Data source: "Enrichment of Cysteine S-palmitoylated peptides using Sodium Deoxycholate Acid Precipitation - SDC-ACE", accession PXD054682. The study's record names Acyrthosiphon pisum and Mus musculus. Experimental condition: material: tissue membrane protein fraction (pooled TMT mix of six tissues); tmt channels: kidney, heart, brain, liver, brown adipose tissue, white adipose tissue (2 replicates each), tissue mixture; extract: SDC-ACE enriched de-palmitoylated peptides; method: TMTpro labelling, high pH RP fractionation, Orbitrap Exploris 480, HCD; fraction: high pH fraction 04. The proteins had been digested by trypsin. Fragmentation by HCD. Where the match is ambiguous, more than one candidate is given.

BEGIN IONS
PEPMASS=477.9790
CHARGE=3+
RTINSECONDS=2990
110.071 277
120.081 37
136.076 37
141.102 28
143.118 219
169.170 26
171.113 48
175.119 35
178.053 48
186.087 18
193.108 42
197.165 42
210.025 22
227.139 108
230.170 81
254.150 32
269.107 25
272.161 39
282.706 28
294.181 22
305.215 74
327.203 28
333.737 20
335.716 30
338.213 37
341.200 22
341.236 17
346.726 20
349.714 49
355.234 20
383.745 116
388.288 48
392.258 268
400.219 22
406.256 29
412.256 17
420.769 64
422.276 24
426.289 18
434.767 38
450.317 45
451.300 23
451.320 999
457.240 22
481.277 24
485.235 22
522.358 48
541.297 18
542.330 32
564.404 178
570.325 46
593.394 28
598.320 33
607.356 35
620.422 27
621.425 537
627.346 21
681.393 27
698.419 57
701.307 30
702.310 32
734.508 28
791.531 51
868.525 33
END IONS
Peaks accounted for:
451.320 y1
564.404 y2
282.706 y2^2+
734.508 y4
698.419 b3
868.525 b5
120.081 F immonium
305.215 whole tag
Proposed sequence: (+304.21)-VFFGLLK(+304.21) [tentative, 40%]; QK(+304.21)HLGLK(+304.21) [doubtful, 20%]; another sequence or form [tentative, 40%]
Another sequence also explains some of the peaks.
Precursor neutral mass: 1430.915 Da